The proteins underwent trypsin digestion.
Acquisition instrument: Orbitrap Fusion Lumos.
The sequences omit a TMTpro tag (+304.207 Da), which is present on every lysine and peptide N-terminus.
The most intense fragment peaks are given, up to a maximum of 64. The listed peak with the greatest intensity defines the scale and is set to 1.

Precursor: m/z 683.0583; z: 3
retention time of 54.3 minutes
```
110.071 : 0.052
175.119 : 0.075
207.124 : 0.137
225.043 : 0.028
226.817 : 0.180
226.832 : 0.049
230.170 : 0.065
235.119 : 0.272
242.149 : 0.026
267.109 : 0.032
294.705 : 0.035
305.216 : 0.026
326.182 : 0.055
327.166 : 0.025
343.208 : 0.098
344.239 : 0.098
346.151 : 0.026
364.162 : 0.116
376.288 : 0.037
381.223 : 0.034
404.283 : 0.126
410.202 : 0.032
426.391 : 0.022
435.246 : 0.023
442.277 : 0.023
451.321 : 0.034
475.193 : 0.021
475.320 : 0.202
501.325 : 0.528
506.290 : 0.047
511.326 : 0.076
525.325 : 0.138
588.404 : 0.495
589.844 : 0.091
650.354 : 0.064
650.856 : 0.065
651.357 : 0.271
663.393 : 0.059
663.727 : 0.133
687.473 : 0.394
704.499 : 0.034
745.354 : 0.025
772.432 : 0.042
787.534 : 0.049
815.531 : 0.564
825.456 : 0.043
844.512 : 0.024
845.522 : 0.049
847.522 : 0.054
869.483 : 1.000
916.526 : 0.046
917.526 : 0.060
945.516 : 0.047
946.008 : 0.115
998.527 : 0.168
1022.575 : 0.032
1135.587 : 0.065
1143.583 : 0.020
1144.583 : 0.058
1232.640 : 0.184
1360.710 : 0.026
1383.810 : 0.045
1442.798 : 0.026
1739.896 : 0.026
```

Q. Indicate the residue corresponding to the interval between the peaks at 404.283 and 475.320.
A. Here the gap is 71.037, a match for alanine (A) with its residue mass of 71.037.

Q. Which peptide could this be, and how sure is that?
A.
* VALVQPHEPGATTVPAR	99%

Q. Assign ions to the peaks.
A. 110.071 is imm(H); 175.119 is y1; 207.124 is internal PH-CO; 235.119 is internal PH; 267.109 is internal HE; 305.216 is whole tag; 326.182 is y3-NH3; 327.166 is internal PGAT; 343.208 is y3; 346.151 is internal PHE-H2O; 364.162 is internal PHE; 376.288 is a1; 404.283 is b1; 435.246 is y9²⁺; 442.277 is y4; 475.320 is b2; 525.325 is b7²⁺; 588.404 is b3; 589.844 is b8²⁺; 687.473 is b4; 772.432 is y8; 787.534 is a5; 815.531 is b5; 869.483 is y9; 998.527 is y10; 1135.587 is y11; 1232.640 is y12

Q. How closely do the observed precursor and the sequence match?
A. Taking 683.0588 as the calculated m/z, the error equals -0.8 ppm.

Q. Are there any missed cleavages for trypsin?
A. Zero.

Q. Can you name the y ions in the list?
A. y1, y3, y4, y8, y9, y10, y11 and y12.

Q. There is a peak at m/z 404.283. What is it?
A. m/z 404.283 is due to b1, that is, the first residue (V), charge 1+.